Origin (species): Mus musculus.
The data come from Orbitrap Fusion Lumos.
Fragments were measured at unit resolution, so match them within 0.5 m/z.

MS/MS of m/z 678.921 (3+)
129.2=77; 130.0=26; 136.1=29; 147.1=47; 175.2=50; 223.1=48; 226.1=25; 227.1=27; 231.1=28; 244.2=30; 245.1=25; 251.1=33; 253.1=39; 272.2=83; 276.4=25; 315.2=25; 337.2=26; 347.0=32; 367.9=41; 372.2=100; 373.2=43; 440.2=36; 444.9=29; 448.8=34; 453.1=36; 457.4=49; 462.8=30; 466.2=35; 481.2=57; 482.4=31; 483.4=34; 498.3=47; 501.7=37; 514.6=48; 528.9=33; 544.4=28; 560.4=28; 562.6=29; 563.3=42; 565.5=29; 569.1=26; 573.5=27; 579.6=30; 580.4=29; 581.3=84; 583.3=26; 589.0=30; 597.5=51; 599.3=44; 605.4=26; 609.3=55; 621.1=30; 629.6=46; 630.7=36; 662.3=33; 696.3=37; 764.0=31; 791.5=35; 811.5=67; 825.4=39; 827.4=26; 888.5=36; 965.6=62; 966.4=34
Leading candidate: HDDLQTDESS(+79.97)MDDGHPR 0.70; else HDDLQTDES(+79.97)SMDDGHPR 0.25; else HDDLQT(+79.97)DESSMDDGHPR 0.05
The fragments leave the site open.
From protein: Ran-binding protein 10 (Ranbp10, Q6VN19) | Residues: 481-497 | Taxon: Mus musculus
Peak assignments, taking the likeliest candidate: 175.2 y1 +R; 272.2 y2 +P; 466.2 y4 +GH; 581.3 y5 +D; 696.3 y6 +D; 827.4 y7 +M; 253.1 b2 +HD; 481.2 b4 +DL; 609.3 b5 +Q; 825.4 b7 +TD